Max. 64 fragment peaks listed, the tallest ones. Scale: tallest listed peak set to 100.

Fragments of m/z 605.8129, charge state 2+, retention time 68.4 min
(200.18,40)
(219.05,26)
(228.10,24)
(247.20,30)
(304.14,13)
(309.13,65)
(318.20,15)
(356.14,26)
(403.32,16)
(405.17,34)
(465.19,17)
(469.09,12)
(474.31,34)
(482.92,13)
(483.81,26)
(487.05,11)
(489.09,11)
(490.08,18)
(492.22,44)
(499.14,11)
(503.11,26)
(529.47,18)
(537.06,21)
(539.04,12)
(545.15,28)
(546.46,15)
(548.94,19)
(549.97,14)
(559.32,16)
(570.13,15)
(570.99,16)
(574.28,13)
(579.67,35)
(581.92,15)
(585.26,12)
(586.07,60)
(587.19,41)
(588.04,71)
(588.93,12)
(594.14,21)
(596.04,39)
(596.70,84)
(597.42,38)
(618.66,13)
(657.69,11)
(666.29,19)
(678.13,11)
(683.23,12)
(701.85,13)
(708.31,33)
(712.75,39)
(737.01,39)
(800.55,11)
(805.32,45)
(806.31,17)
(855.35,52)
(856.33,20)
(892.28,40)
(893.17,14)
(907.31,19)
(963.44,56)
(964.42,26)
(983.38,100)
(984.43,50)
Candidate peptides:
- [Carbamidomethyl]-GLQFYAGIER (good)
Elemental formula: C55H83N15O16
Mass error: -2.5 ppm
Cleavages seen: 7 of 9
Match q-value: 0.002
Order taken from the database: G7-I8, E9-R10
Interpreted peaks:
  983.38 y8
  596.70 parent-H2O++
  855.35 y7
  984.43 y8 M+1
  492.22 y8++
  200.18 a2
  474.31 y4
  708.31 y6
  545.15 y5
  356.14 b3
  503.11 b4
  228.10 b2
  856.33 y7 M+1
  548.94 y9++
  907.31 b8
  666.29 b5
  304.14 y2

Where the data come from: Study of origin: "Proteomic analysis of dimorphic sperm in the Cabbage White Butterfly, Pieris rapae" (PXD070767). The sample was taken from Pieris rapae rapae. The study characterizes the sperm proteome of the Cabbage White butterfly, comparing fertilizing eupyrene sperm with anucleate apyrene sperm. Sperm morphs were separated by panning from wild-caught adult males, pooled three males per biological replicate (six per morph), and analyzed label-free with technical replicates. Conditions of this sample: health: wild-caught adult male. Enzyme: trypsin. The instrument in this experiment was Orbitrap Fusion Lumos; ions were fragmented by CID. Fragment m/z values are accurate only to about 0.5.